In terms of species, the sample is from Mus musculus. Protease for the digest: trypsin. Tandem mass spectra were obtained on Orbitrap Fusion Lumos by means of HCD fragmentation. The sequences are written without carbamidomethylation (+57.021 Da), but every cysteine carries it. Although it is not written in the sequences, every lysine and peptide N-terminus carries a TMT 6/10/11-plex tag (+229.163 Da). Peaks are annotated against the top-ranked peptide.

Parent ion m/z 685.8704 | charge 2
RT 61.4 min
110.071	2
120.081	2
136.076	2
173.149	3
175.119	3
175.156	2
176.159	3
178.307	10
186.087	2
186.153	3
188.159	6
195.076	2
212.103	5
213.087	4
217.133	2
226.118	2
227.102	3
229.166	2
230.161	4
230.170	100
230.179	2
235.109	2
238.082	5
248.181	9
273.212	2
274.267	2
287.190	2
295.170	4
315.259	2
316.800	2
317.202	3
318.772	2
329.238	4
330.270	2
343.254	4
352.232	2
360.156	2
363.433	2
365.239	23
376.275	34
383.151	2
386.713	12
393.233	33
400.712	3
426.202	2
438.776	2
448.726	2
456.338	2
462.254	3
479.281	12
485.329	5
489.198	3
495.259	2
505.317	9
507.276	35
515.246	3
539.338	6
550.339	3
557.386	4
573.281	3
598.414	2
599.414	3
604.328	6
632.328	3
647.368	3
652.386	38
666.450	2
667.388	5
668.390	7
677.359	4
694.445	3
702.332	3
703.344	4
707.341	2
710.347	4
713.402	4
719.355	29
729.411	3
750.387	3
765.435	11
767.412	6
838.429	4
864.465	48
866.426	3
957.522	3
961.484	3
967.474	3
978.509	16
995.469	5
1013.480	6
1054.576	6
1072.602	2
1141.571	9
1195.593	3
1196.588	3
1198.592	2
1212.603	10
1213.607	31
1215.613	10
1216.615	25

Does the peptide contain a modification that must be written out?
Modifications to report: none.

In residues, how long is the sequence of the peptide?
Residues: 7.

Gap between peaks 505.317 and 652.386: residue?
Gap 147.069: phenylalanine (F), residue mass 147.068.

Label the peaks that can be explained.
376.275: y1 | 505.317: y2 | 652.386: y3 | 767.412: y4 | 864.465: y5 | 978.509: y6 | 393.233: b1 | 507.276: b2 | 604.328: b3 | 719.355: b4 | 866.426: b5 | 995.469: b6 | 750.387: y4-NH3 | 961.484: y6-NH3 | 702.332: b4-NH3 | 365.239: a1 | 479.281: a2 | 838.429: a5 | 967.474: a6 | 677.359: precursor-NH3++ | 212.103: int(NP) | 213.087: int(PD) | 360.156: int(PDF) | 489.198: int(PDFE) | 120.081: immonium F | 136.076: immonium Y | 230.170: cleaved tag

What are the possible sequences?
YNPDFEK
Confidence: 0.99
Not ruled out: none close

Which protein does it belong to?
Glutathione S-transferase Mu 1 (Gstm1, P10649), residues 116 to 122 (not unique: other genes encoding it, 1).

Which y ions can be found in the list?
y1, y2, y3, y4, y5 and y6.